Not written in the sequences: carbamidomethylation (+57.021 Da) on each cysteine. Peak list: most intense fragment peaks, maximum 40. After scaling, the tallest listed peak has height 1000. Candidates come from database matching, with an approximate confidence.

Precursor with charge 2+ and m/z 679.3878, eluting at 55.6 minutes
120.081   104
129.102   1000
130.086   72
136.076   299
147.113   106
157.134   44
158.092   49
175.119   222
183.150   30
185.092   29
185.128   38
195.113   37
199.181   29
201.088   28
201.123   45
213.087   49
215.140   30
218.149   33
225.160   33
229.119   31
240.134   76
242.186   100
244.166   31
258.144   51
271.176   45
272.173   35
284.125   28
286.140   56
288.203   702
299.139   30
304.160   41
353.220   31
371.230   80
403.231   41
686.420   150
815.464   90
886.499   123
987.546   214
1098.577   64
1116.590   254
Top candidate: LKETAEGIIDLR - 0.99
Chemical formula: C59H104N16O20
Cleavages seen: 8 of 11
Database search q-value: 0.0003
Species: Treponema denticola
Order taken from the database: L1-K2, G7-I9
Ions assigned:
120.081   104 <?>
129.102   1000 <?>
130.086   72 <?>
136.076   299 <?>
147.113   106 <?>
157.134   44 <?>
158.092   49 <y1-NH3>
175.119   222 <y1>
183.150   30 <?>
185.092   29 <?>
185.128   38 <?>
195.113   37 <?>
199.181   29 <?>
201.088   28 <int AE>
201.123   45 <int ID-CO>
213.087   49 <?>
215.140   30 <?>
218.149   33 <?>
225.160   33 <b2-NH3>
229.119   31 <int ID>
240.134   76 <int KE-H2O>
242.186   100 <b2>
244.166   31 <?>
258.144   51 <int KE>
271.176   45 <y2-NH3>
272.173   35 <?>
284.125   28 <?>
286.140   56 <?>
288.203   702 <y2>
299.139   30 <?>
304.160   41 <?>
353.220   31 <b3-H2O>
371.230   80 <b3>
403.231   41 <y3>
686.420   150 <y6>
815.464   90 <y7>
886.499   123 <y8>
987.546   214 <y9>
1098.577   64 <y10-H2O>
1116.590   254 <y10>

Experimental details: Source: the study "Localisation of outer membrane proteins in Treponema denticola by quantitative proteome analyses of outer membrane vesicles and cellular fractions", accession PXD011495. Source organism: Treponema denticola ATCC 35405. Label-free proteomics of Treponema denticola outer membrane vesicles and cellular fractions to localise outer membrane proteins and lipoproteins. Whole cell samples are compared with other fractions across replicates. Enzyme used for proteolysis: trypsin. Recorded on Q Exactive.